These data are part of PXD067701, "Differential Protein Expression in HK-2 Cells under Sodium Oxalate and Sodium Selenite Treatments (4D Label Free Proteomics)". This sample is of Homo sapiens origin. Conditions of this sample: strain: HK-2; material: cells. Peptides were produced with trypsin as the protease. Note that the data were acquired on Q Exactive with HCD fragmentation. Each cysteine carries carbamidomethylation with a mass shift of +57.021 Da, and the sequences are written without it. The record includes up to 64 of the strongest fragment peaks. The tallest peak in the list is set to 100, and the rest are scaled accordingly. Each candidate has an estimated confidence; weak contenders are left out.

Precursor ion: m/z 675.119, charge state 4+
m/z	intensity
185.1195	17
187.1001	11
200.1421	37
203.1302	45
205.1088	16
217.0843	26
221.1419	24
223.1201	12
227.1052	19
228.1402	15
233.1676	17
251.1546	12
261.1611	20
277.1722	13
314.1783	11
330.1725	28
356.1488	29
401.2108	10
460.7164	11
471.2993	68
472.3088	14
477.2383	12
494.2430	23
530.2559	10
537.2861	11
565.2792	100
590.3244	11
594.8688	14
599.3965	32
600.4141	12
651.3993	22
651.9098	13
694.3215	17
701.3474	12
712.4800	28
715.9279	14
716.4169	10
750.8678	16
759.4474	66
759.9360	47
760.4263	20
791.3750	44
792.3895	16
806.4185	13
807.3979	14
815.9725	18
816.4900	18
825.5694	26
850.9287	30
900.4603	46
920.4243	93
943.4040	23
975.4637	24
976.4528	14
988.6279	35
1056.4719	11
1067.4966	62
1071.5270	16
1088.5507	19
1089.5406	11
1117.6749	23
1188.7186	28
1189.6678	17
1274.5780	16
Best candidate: HIQDAPEEFISELAEYLIKPLNK (very strong)
Calculated mass: 2696.4061 Da
Bond coverage: 17 of 22
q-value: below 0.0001
Source protein: E3 UFM1-protein ligase 1 (UFL1, O94874)
Protein positions: 489-511
Protein's organism: Homo sapiens
Measured neutral mass: 2696.447 Da
Stretches of unproven order: H1-I2, Q3-D4, P6-E7, P20-L21, N22-K23
Fragment ions: 217.08 is int SE | 227.11 is int PE | 251.15 is b_2 | 261.16 is y_2 | 314.18 is int ELA | 330.17 is int ISE | 356.15 is int PEE | 401.21 is int SELA | 460.72 is b_8++ | 471.30 is y_4 | 477.24 is int EFIS | 494.24 is b_4 | 537.29 is a_5 | 565.28 is b_5 | 594.87 is y_10++ | 599.40 is y_5 | 651.40 is y_11++ | 712.48 is y_6 | 715.93 is y_12++ | 759.45 is y_13++ | 791.38 is b_7 | 825.57 is y_7 | 920.42 is b_8 | 988.63 is y_8 | 1067.50 is b_9 | 1117.67 is y_9 | 1188.72 is y_10